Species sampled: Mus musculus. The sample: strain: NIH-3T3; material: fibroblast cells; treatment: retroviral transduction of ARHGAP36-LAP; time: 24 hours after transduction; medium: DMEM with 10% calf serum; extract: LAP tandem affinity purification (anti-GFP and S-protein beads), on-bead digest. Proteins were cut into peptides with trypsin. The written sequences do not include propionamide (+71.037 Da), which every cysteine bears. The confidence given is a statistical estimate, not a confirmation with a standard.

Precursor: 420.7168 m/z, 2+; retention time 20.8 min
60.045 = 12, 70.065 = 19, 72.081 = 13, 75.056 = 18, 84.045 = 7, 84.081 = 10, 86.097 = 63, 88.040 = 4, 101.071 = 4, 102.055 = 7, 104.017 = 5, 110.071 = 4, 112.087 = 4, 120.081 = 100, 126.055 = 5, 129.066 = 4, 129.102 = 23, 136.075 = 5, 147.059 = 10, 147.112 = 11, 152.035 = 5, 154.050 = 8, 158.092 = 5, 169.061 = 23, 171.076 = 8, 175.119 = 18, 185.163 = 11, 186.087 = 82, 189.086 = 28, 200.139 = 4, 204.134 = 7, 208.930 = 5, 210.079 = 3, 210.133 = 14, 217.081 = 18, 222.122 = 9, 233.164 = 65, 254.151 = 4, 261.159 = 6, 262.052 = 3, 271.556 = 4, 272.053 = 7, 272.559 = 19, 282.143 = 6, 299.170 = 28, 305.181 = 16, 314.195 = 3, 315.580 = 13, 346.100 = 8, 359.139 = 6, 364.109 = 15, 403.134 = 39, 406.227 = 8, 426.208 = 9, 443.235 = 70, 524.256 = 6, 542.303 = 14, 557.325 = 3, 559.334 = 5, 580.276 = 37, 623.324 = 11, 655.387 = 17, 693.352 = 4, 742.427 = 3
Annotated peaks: immonium K-NH3 = 84.081, immonium L/I = 86.097, immonium F = 120.081, y1-H2O = 129.102, y1 = 147.112, y2 = 204.134, a2 = 233.164, b2 = 261.159, y3 = 305.181, y4 = 406.227, y5 = 580.276, y6 = 693.352
Top candidate: FICTTGK (99%)
Mods: only the fixed ones
Calculated mass: 839.4211 Da
Matched intensity: 35%
Bond coverage: 6 of 6
From protein: Green fluorescent protein (GFP, P42212)
Organism: Aequorea victoria
Precursor neutral mass: 839.419 Da
Another precursor seems to contribute: QGIVPGNR, charge 2, m/z 420.74; its peaks: y1 = 175.119, b2 = 186.087, b3 = 299.170, y4 = 443.235, y5 = 542.303, y6 = 655.387